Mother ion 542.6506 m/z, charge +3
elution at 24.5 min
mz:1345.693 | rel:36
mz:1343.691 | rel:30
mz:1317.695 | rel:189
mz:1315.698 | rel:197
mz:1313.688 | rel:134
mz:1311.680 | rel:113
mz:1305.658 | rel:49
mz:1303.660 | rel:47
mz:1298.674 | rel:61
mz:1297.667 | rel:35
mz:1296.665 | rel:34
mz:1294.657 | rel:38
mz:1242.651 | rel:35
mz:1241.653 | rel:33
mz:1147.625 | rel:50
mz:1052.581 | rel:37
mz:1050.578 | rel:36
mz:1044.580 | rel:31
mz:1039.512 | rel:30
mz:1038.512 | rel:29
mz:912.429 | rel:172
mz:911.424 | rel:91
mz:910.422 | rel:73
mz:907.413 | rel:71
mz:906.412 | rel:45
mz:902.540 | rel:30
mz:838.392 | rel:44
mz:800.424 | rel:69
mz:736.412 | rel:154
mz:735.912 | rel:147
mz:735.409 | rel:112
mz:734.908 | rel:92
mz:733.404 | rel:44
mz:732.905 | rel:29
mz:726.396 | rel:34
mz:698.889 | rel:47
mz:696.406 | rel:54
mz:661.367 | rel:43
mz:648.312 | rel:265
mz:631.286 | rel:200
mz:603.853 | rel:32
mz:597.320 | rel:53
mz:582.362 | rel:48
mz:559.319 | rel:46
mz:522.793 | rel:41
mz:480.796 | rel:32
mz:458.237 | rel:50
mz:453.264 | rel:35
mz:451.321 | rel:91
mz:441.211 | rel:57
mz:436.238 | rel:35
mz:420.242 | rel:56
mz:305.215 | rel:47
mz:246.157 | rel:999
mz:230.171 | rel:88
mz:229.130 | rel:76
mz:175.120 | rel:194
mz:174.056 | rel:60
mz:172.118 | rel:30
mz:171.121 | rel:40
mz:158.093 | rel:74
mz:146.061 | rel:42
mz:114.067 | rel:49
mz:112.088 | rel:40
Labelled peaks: [(451.321, "y1"), (582.362, "y2"), (696.406, "y3"), (603.853, "y8(2+)"), (420.242, "b1"), (1044.580, "b7"), (522.793, "b7(2+)"), (559.319, "b2-NH3"), (800.424, "b5-NH3"), (112.088, "Imm-R-NH3"), (305.215, "cleaved tag")]
Peptide call: (+304.21)-DRPSGINMK(+304.21)
Est. probability: 0.90
Modifications: a TMTpro tag on the N-terminus and a TMTpro tag on K9
Molecular formula: C57[13C]14H122N16[15N]4O20S
Monoisotopic mass: 1624.9216 Da
Intensity explained: 10%
Bond coverage: 4 of 8
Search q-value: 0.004
Source protein: Secernin-3 (Scrn3, Q3TMH2)
Protein's organism: Mus musculus
Measured neutral mass: 1624.930 Da
Order not fixed by the main ion series: R2-I6

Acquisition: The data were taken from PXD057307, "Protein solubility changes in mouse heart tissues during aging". The material is from Mus musculus. Sample conditions: material: heart tissue; fraction: 40. The sample was digested using trypsin. Tandem mass spectra were obtained on Q Exactive HF by means of HCD fragmentation.